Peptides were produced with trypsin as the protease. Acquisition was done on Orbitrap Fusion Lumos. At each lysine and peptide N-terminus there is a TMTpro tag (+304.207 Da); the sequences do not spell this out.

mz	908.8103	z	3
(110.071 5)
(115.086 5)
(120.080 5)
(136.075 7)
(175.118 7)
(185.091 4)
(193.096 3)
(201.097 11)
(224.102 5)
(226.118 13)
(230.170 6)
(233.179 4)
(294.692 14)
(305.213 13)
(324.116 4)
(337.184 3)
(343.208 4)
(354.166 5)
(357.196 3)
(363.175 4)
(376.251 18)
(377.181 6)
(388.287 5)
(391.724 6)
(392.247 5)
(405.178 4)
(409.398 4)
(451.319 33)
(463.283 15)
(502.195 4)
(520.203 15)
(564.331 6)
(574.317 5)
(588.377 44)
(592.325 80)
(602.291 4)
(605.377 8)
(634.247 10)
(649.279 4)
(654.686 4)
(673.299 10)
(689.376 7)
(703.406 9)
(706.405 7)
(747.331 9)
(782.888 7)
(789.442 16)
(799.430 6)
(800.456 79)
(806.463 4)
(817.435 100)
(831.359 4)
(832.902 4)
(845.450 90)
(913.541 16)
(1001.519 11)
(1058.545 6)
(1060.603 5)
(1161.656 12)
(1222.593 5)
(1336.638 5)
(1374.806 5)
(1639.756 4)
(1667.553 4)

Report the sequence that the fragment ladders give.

For the precursor at m/z 908.8103 in charge state 3+, the neutral mass is 2723.409 Da.

Reading the y ions from the C-terminus, with water plus a proton (19.018) as the start:
y1 451.319: +432.301 = K(+304.21)
y2 588.377: +137.058 = H
y3 703.406: +115.029 = D
y4 800.456: +97.050 = P
y5 913.541: +113.085 = L/I
y6 1060.603: +147.062 = F
y7 1161.656: +101.053 = T
The gap from the last y ion to the whole peptide (MH+) is 1562.76, which corresponds to a stretch that the mass alone does not identify

From the N-terminus, the b series, with one proton (1.007) as its origin:
b1 376.251: +375.244 = A with the terminal +304.21
b2 463.283: +87.032 = S
b3 592.325: +129.042 = E
b4 689.376: +97.051 = P
b5 817.435: +128.059 = Q
b7 1001.519: +184.084 = maybe P + S; order not shown
b8 1058.545: +57.026 = G
b10 1336.638: +278.093 = maybe D + Y, or F + M, or M + M(+15.99); order not shown

The complement of y 1161.656 lies 227.13 from b 1336.638: maybe A + R, or L/I + N, or Q + V; order not shown

Reading, N- to C-terminus: ASEPQ[184.084 Da]G[278.093 Da][227.13 Da]TFLPDHK (unresolved stretches are given as masses). L stands for leucine or isoleucine, which have the same mass.

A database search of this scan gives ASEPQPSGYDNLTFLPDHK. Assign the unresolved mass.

184.084: PS, 184.085 by calculation
278.093: YD, 278.090 by calculation
227.13: NL, 227.127 by calculation
Peptide mass: 2723.405 Da (calculated).

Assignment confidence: 0.99
Matched peaks: 110.071 immonium H | 120.080 immonium F | 136.075 immonium Y | 185.091 int. PS | 226.118 int. PQ | 294.692 y2²⁺ | 305.213 intact tag | 376.251 b1 | 391.724 y4-H2O²⁺ | 405.178 int. PSGY | 451.319 y1 | 463.283 b2 | 520.203 int. PSGYD | 564.331 a3 | 574.317 b3-H2O | 588.377 y2 | 592.325 b3 | 634.247 int. PSGYDN | 689.376 b4 | 703.406 y3 | 789.442 a5 | 799.430 b5-H2O | 800.456 y4 | 817.435 b5 | 913.541 y5 | 1001.519 b7 | 1058.545 b8 | 1060.603 y6 | 1161.656 y7 | 1336.638 b10